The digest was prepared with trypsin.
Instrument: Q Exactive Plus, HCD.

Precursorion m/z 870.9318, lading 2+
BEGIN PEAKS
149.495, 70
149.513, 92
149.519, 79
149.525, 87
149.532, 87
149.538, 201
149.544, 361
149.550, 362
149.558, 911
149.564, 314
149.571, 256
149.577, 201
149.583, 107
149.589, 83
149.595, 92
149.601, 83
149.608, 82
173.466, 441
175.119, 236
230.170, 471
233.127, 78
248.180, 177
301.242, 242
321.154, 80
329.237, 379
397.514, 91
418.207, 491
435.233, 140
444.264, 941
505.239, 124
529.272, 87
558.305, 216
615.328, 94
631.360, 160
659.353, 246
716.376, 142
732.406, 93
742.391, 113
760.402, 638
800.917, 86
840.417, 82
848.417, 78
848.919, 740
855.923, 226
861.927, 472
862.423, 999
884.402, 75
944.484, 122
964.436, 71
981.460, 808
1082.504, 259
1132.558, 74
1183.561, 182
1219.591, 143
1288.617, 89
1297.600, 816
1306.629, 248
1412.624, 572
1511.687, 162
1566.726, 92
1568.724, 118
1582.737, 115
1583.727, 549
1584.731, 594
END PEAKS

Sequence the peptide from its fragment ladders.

With a charge of 2+, the precursor at m/z 870.9318 amounts to 1739.849 Da as a neutral molecule.

The y series is read from the C-terminus and starts from water plus a proton (19.018):
y1 175.119: +156.101 = R
y3 435.233: +260.114 = a gap, perhaps L/I + M(+15.99), or P + Y
y? 884.402: +449.169 = a gap of unknown composition
y? 981.460: +97.058 = P
y? 1082.504: +101.044 = T
y? 1183.561: +101.057 = T
y? 1297.600: +114.039 = N
y? 1412.624: +115.024 = D
From the last y ion up to MH+: 328.23 = V with the terminal +229.16

The b series is read from the N-terminus and starts from a proton (1.007):
b1 329.237: +328.230 = V with the terminal +229.16
b2 444.264: +115.027 = D
b3 558.305: +114.041 = N
b4 659.353: +101.048 = T
b5 760.402: +101.049 = T
b7 944.484: +184.082 = a gap, perhaps P + S
b9 1132.558: +188.074 = a gap, perhaps G + M, or S + T
b10 1219.591: +87.033 = S
b11 1306.629: +87.038 = S
b13 1566.726: +260.097 = a gap, perhaps E + M, or P + Y
Taking water and the last b ion from MH+ leaves 156.12 = R

Joining the ladders at b 944.484 and y 884.402: 87.02 = S

Result: [TMT6plex]-VDNTTPS<188.074>SS<260.097>R, incomplete where a mass is shown.

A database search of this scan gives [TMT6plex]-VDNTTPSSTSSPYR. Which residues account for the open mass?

ST accounts for the 188.074 gap (calc. 188.080).
PY accounts for the 260.097 gap (calc. 260.116).
Calculated mass 1739.853 Da; observed 1739.849 Da.

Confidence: high, 99%
Peaks accounted for: 175.119: y1 | 230.170: whole tag | 301.242: a1 | 321.154: y2-NH3 | 329.237: b1 | 418.207: y3-NH3 | 435.233: y3 | 444.264: b2 | 505.239: y4-NH3 | 558.305: b3 | 631.360: a4 | 659.353: b4 | 732.406: a5 | 742.391: b5-H2O | 760.402: b5 | 840.417: b6-NH3 | 861.927: parent-H2O++ | 862.423: parent-NH3++ | 884.402: y8 | 944.484: b7 | 964.436: y9-NH3 | 981.460: y9 | 1082.504: y10 | 1132.558: b9 | 1183.561: y11 | 1219.591: b10 | 1288.617: b11-H2O | 1297.600: y12 | 1306.629: b11 | 1412.624: y13 | 1566.726: b13